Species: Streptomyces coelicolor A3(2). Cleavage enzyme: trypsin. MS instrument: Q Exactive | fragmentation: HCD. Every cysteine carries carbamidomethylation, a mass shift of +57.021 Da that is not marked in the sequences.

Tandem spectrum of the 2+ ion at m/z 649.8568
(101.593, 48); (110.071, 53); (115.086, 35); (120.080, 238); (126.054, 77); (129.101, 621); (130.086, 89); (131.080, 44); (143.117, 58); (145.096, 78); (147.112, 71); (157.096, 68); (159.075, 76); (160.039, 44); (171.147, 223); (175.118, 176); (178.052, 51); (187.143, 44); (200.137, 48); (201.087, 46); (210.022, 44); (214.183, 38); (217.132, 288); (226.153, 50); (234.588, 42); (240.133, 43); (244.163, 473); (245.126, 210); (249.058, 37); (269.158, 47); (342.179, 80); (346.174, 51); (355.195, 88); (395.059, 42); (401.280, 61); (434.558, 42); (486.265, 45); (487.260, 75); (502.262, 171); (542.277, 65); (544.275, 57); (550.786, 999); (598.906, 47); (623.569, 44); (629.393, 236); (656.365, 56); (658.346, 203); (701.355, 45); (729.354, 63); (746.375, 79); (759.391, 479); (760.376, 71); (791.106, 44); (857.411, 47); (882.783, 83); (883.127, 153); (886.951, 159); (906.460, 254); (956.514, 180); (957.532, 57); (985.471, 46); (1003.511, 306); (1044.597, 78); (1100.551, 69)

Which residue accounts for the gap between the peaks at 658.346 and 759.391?
Measured gap 101.045 versus residue mass 101.048: a match to threonine (T).

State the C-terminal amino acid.
Lysine (K).

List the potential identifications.
VVPPFTTANQPK - 0.99

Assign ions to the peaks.
120.080,immonium F
129.101,y1-H2O
130.086,y1-NH3
147.112,y1
171.147,a2
217.132,internal-PF-CO
226.153,y2-H2O
244.163,y2
245.126,internal-PF
342.179,internal-PPF
346.174,internal-PFT
355.195,y3-NH3
486.265,y4
502.262,y9^2
542.277,y10-NH3^2
544.275,internal-PPFTT
550.786,y10^2
658.346,y6
759.391,y7
906.460,y8
1003.511,y9

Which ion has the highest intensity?
m/z 550.786 is due to y10^2, that is, the last 10 residues (PPFTTANQPK), charge 2+.